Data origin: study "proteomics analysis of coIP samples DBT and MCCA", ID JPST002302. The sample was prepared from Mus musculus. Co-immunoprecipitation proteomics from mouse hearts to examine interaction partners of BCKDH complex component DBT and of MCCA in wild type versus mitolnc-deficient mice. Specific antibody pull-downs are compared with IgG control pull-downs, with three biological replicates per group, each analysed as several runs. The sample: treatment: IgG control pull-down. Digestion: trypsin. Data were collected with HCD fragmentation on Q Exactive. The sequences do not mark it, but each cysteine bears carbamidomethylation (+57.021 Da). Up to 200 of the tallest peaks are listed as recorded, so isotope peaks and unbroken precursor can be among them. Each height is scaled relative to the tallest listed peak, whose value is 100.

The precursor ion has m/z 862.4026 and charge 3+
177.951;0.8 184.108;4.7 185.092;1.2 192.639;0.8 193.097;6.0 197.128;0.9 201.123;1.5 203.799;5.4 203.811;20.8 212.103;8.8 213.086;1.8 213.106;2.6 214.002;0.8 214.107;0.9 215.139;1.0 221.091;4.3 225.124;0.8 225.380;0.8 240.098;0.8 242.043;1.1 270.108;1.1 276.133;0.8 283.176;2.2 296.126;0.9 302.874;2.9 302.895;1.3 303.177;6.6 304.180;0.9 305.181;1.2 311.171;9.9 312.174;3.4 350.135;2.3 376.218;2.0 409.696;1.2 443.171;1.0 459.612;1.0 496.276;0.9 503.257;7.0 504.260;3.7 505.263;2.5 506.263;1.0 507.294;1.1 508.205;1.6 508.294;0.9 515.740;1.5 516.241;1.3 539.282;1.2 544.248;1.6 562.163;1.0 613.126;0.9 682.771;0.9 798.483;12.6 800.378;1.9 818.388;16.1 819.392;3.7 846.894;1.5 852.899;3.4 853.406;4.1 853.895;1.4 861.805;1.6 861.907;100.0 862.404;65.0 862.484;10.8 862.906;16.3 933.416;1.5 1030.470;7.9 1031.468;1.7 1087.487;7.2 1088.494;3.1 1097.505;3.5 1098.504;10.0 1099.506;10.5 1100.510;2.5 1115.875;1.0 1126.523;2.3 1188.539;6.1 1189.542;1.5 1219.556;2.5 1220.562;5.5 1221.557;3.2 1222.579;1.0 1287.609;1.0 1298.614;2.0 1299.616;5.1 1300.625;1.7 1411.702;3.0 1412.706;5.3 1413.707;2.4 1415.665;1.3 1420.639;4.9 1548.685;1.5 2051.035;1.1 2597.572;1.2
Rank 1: GYEASVDSLTFGAVTGPDPSEEAGTK, probability 90%
Molecular formula: C111H169N27O44
Intensity explained: 30%
Bonds covered: 12 of 25
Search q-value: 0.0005
Source protein: Protein-glutamine gamma-glutamyltransferase 2 (Tgm2, P21981)
Protein positions: 49-74
Stretches of unproven order: G1-Y2, A4-S5, V6-F11, G12-A13, P19-E22, G24-K26
Fragment ions: 193.097 -> a2 | 221.091 -> b2 | 270.108 -> int(GPD) | 276.133 -> int(FGA) | 305.181 -> y3 | 350.135 -> b3 | 376.218 -> y4 | 409.696 -> y8 2+ | 508.205 -> b5 | 515.740 -> y10 2+ | 516.241 -> y10 2+ isotope | 544.248 -> y11 2+ | 800.378 -> y8-H2O | 818.388 -> y8 | 819.392 -> y8 isotope | 862.404 -> precursor 3+ | 933.416 -> y9 | 1030.470 -> y10 | 1031.468 -> y10 isotope | 1087.487 -> y11 | 1088.494 -> y11 isotope | 1188.539 -> y12 | 1189.542 -> y12 isotope | 1287.609 -> y13 | 1415.665 -> y15